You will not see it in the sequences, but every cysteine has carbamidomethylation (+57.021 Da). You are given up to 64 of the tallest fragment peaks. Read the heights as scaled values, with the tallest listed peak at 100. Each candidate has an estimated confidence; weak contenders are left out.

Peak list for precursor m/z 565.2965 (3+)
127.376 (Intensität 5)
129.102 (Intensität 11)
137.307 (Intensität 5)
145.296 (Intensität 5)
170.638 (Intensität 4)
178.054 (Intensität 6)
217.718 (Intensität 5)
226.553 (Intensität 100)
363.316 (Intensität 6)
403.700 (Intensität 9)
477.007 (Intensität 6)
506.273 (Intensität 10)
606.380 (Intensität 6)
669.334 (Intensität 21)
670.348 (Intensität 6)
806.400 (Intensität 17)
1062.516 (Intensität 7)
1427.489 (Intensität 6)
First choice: KM[Oxidation]GVETIIHYSFPR, probability 0.60; anything else, probability 0.40
Observed mass: 1692.868 Da
Identified fragments:
y6²⁺	403.700
y4	506.273
y5	669.334
y6	806.400

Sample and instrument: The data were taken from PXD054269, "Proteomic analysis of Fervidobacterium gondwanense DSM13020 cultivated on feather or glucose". Species: Fervidobacterium gondwanense DSM 13020. Proteins extracted by bead-beating, short SDS-PAGE migration, single band excised, cysteine alkylation, trypsin digestion; peptides analysed on Orbitrap Exploris 480 in data-dependent mode; spectral counting quantification. Sample details: strain: DSM 13020; genome: CP126501. Protein digestion was performed with trypsin. These spectra were measured on Orbitrap Exploris 480.